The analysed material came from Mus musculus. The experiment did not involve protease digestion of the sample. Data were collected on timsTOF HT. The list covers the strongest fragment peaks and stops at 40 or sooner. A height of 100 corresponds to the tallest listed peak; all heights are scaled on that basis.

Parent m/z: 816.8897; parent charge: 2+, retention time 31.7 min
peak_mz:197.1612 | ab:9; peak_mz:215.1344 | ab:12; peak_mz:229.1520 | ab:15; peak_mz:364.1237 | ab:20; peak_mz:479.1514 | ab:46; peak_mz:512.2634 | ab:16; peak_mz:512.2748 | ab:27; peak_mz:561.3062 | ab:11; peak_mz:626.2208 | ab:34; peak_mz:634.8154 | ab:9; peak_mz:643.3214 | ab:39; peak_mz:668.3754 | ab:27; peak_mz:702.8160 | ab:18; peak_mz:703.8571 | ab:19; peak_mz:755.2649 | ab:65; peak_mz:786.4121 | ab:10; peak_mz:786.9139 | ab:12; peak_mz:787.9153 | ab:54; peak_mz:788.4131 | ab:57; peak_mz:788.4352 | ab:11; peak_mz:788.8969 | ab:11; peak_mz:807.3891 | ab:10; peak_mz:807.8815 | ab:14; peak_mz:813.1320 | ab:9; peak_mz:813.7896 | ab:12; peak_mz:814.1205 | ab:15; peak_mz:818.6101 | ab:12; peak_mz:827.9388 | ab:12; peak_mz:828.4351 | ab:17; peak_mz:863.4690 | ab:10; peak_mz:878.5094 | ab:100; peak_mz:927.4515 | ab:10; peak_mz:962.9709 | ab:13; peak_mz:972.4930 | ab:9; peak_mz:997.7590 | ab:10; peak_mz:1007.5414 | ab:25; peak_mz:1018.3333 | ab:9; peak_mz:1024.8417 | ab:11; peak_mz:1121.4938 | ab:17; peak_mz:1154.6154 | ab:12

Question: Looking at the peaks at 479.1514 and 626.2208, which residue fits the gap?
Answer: gap=147.0694; residue=phenylalanine (F); residue mass=147.0684

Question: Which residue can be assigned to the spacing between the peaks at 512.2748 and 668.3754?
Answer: The match is arginine (R): gap 156.1006, residue mass 156.1011.

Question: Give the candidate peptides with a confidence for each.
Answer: [-17.0265]-QDHDFEPLRPGEPI
Posterior probability: 99%

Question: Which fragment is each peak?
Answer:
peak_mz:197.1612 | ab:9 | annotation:?; peak_mz:215.1344 | ab:12 | annotation:?; peak_mz:229.1520 | ab:15 | annotation:y2; peak_mz:364.1237 | ab:20 | annotation:b3; peak_mz:479.1514 | ab:46 | annotation:b4; peak_mz:512.2634 | ab:16 | annotation:?; peak_mz:512.2748 | ab:27 | annotation:y5; peak_mz:561.3062 | ab:11 | annotation:?; peak_mz:626.2208 | ab:34 | annotation:b5; peak_mz:634.8154 | ab:9 | annotation:?; peak_mz:643.3214 | ab:39 | annotation:?; peak_mz:668.3754 | ab:27 | annotation:y6; peak_mz:702.8160 | ab:18 | annotation:b12++; peak_mz:703.8571 | ab:19 | annotation:y12++; peak_mz:755.2649 | ab:65 | annotation:b6; peak_mz:786.4121 | ab:10 | annotation:?; peak_mz:786.9139 | ab:12 | annotation:?; peak_mz:787.9153 | ab:54 | annotation:?; peak_mz:788.4131 | ab:57 | annotation:?; peak_mz:788.4352 | ab:11 | annotation:?; peak_mz:788.8969 | ab:11 | annotation:?; peak_mz:807.3891 | ab:10 | annotation:?; peak_mz:807.8815 | ab:14 | annotation:parent-H2O++; peak_mz:813.1320 | ab:9 | annotation:?; peak_mz:813.7896 | ab:12 | annotation:?; peak_mz:814.1205 | ab:15 | annotation:?; peak_mz:818.6101 | ab:12 | annotation:?; peak_mz:827.9388 | ab:12 | annotation:?; peak_mz:828.4351 | ab:17 | annotation:?; peak_mz:863.4690 | ab:10 | annotation:?; peak_mz:878.5094 | ab:100 | annotation:y8; peak_mz:927.4515 | ab:10 | annotation:?; peak_mz:962.9709 | ab:13 | annotation:?; peak_mz:972.4930 | ab:9 | annotation:?; peak_mz:997.7590 | ab:10 | annotation:?; peak_mz:1007.5414 | ab:25 | annotation:y9; peak_mz:1018.3333 | ab:9 | annotation:?; peak_mz:1024.8417 | ab:11 | annotation:?; peak_mz:1121.4938 | ab:17 | annotation:b9; peak_mz:1154.6154 | ab:12 | annotation:y10

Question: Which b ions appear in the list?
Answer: b3, b4, b5, b6, b9 and b12.

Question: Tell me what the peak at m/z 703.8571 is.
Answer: That peak, m/z 703.8571, is y12++: the last 12 residues (HDFEPLRPGEPI), charge 2+.

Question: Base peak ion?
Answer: m/z: 878.5094 | Ion: y8 | Description: the last 8 residues (PLRPGEPI), charge 1+